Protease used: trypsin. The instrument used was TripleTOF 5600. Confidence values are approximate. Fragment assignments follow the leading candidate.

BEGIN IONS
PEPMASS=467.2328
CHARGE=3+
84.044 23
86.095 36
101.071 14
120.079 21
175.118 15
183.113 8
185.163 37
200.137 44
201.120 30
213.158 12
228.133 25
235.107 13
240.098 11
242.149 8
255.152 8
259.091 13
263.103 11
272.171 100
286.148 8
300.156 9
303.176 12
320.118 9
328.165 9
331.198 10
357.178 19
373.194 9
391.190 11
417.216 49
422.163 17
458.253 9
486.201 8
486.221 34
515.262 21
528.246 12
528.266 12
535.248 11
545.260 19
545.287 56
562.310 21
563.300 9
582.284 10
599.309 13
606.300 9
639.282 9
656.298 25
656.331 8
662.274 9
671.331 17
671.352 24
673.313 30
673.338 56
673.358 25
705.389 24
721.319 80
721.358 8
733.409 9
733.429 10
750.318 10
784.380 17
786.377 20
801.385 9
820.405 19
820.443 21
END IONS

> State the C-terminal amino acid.
Arginine, written R.

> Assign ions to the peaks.
y1 175.118
y2 303.176
y3 417.216
y4 545.287
y5 673.338
y6 801.385
b2 228.133
b3 357.178
b4 486.221
b5 599.309
y2-NH3 286.148
y4-NH3 528.246
y5-NH3 656.298
y6-NH3 784.380
b5-NH3 582.284
a2 200.137
immonium E-H2O 84.044
immonium L/I 86.095
immonium Q 101.071

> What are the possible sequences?
NIEELQQQNQR
Confidence: confident

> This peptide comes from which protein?
Nucleoprotein TPR (TPR, P12270), residues 542 to 552.